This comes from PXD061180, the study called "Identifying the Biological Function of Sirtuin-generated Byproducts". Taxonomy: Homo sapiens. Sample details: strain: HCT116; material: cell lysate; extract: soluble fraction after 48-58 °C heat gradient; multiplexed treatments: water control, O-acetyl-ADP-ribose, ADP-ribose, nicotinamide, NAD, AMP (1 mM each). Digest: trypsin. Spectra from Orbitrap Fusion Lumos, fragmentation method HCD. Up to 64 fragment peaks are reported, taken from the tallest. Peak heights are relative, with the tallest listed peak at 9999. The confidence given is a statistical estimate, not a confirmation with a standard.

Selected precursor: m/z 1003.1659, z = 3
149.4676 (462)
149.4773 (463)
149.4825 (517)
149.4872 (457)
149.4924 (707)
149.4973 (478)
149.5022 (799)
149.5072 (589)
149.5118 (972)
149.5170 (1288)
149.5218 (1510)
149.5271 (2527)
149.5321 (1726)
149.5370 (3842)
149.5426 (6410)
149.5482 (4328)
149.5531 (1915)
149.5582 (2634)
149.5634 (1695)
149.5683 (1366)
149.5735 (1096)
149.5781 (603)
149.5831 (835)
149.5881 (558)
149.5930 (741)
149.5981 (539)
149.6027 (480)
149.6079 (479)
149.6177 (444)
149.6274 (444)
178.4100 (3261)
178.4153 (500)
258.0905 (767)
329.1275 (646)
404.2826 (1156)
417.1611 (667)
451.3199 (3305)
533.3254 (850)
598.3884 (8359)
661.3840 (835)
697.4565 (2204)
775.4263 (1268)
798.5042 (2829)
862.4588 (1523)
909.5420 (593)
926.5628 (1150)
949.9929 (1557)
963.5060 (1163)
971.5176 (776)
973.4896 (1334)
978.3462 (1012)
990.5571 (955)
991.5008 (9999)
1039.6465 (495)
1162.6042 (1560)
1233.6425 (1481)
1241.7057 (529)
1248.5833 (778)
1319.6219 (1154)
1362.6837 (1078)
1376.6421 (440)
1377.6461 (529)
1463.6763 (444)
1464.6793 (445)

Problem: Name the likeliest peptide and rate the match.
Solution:
#1 (tmtpro)-VEQNSEPC(cam)AGSSSESDLQTVFK(tmtpro) (firm)

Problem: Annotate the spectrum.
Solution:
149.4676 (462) ?
149.4773 (463) ?
149.4825 (517) ?
149.4872 (457) ?
149.4924 (707) ?
149.4973 (478) ?
149.5022 (799) ?
149.5072 (589) ?
149.5118 (972) ?
149.5170 (1288) ?
149.5218 (1510) ?
149.5271 (2527) ?
149.5321 (1726) ?
149.5370 (3842) ?
149.5426 (6410) ?
149.5482 (4328) ?
149.5531 (1915) ?
149.5582 (2634) ?
149.5634 (1695) ?
149.5683 (1366) ?
149.5735 (1096) ?
149.5781 (603) ?
149.5831 (835) ?
149.5881 (558) ?
149.5930 (741) ?
149.5981 (539) ?
149.6027 (480) ?
149.6079 (479) ?
149.6177 (444) ?
149.6274 (444) ?
178.4100 (3261) ?
178.4153 (500) ?
258.0905 (767) int(PC(cam))
329.1275 (646) int(PC(cam)A)
404.2826 (1156) b1
417.1611 (667) ?
451.3199 (3305) y1
533.3254 (850) b2
598.3884 (8359) y2
661.3840 (835) b3
697.4565 (2204) y3
775.4263 (1268) b4
798.5042 (2829) y4
862.4588 (1523) b5
909.5420 (593) y5-NH3
926.5628 (1150) y5
949.9929 (1557) ?
963.5060 (1163) a6
971.5176 (776) ?
973.4896 (1334) b6-H2O
978.3462 (1012) ?
990.5571 (955) ?
991.5008 (9999) b6
1039.6465 (495) y6
1162.6042 (1560) ?
1233.6425 (1481) ?
1241.7057 (529) y8
1248.5833 (778) b8
1319.6219 (1154) b9
1362.6837 (1078) ?
1376.6421 (440) b10
1377.6461 (529) b10 M+1
1463.6763 (444) b11
1464.6793 (445) b11 M+1